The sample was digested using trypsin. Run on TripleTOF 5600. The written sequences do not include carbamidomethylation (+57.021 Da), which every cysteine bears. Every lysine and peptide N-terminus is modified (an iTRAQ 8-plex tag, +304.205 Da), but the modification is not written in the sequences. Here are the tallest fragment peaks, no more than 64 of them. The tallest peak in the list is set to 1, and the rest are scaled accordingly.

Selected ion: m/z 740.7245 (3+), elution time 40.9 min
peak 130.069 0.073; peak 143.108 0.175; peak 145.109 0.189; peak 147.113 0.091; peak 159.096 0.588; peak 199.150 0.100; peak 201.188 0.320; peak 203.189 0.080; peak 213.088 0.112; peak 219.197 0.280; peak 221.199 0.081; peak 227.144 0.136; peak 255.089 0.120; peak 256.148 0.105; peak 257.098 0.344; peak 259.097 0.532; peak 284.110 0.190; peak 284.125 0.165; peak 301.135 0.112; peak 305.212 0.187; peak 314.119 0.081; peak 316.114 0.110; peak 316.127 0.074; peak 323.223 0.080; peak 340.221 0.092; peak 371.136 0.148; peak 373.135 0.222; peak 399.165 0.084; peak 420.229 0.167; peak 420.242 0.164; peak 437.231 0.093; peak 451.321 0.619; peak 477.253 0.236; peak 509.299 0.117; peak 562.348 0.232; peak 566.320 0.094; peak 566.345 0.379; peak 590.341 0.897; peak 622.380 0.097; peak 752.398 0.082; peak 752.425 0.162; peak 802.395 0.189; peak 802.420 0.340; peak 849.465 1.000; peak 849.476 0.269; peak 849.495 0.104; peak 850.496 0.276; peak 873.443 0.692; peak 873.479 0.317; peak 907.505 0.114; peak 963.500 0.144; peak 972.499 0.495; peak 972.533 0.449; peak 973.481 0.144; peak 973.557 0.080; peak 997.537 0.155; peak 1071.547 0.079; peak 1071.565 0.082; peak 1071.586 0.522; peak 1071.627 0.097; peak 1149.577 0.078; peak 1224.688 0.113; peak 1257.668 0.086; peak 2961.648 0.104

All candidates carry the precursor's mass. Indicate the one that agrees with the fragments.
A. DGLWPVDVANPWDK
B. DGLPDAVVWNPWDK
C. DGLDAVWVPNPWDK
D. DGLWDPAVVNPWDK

Selected: B, DGLPDAVVWNPWDK. Count the b and y ions that match: 10 for A, 13 for B, 8 for C and 8 for D.

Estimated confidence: confident, 99%
Matched peaks: 284.125 -> int. PDA, 305.212 -> intact tag, 399.165 -> int. PWD, 420.242 -> b1, 451.321 -> y1, 477.253 -> b2, 562.348 -> a3, 566.345 -> y2, 590.341 -> b3, 752.425 -> y3, 802.420 -> b5, 849.476 -> y4, 873.479 -> b6, 972.533 -> b7, 1071.586 -> b8, 1149.577 -> y6, 1257.668 -> b9